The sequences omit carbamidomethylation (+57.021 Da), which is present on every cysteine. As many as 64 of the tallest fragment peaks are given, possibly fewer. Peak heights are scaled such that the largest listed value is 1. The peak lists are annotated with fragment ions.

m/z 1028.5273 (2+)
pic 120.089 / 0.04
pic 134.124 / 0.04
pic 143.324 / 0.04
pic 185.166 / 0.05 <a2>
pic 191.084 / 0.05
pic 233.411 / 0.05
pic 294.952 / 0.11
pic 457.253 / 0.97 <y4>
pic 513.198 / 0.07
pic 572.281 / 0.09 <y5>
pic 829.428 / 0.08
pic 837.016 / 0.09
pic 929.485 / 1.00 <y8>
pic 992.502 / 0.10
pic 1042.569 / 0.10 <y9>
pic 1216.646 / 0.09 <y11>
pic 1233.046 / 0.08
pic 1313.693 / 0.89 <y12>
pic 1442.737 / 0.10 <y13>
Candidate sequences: {"LVQN(+0.98)GTEPSSLPFLDPNAR": "fair", "LVQ(+0.98)NGTEPSSLPFLDPNAR": "speculative"}
Positional isomers that this scan does not fully resolve.
Measured neutral mass: 2055.040 Da

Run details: Origin (species): Homo sapiens. enzyme=trypsin. Fragmentation used: HCD.